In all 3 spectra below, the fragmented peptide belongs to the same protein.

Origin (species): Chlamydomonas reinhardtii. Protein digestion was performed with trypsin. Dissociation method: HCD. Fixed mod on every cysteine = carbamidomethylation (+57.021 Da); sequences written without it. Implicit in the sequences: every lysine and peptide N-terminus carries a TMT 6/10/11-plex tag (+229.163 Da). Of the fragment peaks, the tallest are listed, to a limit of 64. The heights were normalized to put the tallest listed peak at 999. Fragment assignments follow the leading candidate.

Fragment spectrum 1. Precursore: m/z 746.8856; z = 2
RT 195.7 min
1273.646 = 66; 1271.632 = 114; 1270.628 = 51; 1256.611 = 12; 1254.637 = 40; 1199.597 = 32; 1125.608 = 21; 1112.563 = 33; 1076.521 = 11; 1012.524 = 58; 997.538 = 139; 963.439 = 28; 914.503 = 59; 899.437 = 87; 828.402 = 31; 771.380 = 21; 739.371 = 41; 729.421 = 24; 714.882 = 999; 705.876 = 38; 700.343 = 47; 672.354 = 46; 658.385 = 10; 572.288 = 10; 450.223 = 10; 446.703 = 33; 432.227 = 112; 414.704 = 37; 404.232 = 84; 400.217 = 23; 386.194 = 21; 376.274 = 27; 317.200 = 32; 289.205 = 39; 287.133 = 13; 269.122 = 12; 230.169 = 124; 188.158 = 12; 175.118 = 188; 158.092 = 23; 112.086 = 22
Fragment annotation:
  175.118 y1 +R
  658.385 y6
  729.421 y7 +A
  914.503 y9 +GQ
  317.200 b1 +S
  432.227 b2 +D
  963.439 b8
  1076.521 b9 +L
  158.092 y1-NH3
  287.133 y2-NH3
  400.217 y3-NH3
  997.538 y10-CH4SO
  1112.563 y11-CH4SO
  572.288 b4-CH4SO
  700.343 b5-CH4SO
  771.380 b6-CH4SO
  828.402 b7-CH4SO
  899.437 b8-CH4SO
  1012.524 b9-CH4SO
  1125.608 b10-CH4SO
  289.205 a1
  404.232 a2
  714.882 prec-CH4SO^2+
  112.086 imm R-NH3
  230.169 cleaved tag
Sequences that fit:
  SDM(+15.99)GQAGALLER	very high, 99%

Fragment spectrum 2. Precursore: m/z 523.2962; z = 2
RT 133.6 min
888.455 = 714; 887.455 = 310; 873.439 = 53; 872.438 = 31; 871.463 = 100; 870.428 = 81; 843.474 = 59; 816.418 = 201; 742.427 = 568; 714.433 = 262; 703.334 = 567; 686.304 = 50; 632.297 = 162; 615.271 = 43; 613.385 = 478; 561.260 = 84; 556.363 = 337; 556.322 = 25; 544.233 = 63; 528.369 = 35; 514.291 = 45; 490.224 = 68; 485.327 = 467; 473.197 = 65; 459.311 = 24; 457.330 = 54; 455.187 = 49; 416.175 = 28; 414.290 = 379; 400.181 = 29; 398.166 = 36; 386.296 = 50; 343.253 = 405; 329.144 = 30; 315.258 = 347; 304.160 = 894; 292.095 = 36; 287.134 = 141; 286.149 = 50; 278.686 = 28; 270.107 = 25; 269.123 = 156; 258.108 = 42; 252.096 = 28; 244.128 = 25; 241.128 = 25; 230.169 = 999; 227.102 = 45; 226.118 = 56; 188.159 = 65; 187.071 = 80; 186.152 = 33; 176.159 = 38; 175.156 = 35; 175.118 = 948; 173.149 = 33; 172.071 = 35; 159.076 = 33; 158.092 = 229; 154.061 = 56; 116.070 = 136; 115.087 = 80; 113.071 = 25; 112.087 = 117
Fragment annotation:
  175.118 y1 +R
  304.160 y2 +E
  490.224 y4 +GE
  561.260 y5 +A
  632.297 y6 +A
  703.334 y7 +A
  343.253 b1 +I
  414.290 b2 +A
  485.327 b3 +A
  556.363 b4 +A
  613.385 b5 +G
  742.427 b6 +E
  871.463 b7 +E
  158.092 y1-NH3
  286.149 y2-H2O
  287.134 y2-NH3
  416.175 y3-NH3
  473.197 y4-NH3
  544.233 y5-NH3
  615.271 y6-NH3
  686.304 y7-NH3
  315.258 a1
  386.296 a2
  457.330 a3
  528.369 a4
  714.433 a6
  843.474 a7
  514.291 prec-H2O^2+
  159.076 int GE-CO
  187.071 int GE
  258.108 int AGE
  329.144 int AAGE
  112.087 imm R-NH3
  230.169 cleaved tag
Sequences that fit:
  IAAAGEER	very high, 99%

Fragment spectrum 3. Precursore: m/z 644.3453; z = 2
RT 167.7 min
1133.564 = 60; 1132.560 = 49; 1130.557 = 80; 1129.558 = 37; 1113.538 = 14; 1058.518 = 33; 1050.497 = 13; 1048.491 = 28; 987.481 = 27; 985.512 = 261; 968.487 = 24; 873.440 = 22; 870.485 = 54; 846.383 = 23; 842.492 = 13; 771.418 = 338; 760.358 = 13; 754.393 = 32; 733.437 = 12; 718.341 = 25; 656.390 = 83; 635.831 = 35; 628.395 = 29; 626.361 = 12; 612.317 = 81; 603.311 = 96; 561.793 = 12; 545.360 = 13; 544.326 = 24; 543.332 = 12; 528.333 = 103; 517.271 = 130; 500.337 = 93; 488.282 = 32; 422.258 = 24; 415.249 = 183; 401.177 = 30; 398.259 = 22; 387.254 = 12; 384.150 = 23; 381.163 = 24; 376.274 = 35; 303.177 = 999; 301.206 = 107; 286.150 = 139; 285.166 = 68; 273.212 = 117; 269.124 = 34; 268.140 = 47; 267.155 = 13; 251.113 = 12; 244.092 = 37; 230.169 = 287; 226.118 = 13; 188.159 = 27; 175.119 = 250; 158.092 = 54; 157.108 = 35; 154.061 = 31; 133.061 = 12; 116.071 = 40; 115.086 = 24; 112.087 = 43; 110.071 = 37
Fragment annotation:
  175.119 y1 +R
  303.177 y2 +Q
  517.271 y4 +VD
  760.358 y6 +QD
  873.440 y7 +L
  987.481 y8 +N
  301.206 b1 +A
  415.249 b2 +N
  528.333 b3 +L
  656.390 b4 +Q
  771.418 b5 +D
  870.485 b6 +V
  985.512 b7 +D
  157.108 y1-H2O
  158.092 y1-NH3
  285.166 y2-H2O
  286.150 y2-NH3
  401.177 y3-NH3
  754.393 b5-NH3
  968.487 b7-NH3
  273.212 a1
  387.254 a2
  500.337 a3
  628.395 a4
  842.492 a6
  635.831 prec-NH3^2+
  244.092 int QD
  112.087 imm R-NH3
  230.169 cleaved tag
Sequences that fit:
  ANLQDVDQR	very high, 99%

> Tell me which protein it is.
Flagellar associated protein (CHLRE_02g077600v5, A0A2K3E0D7).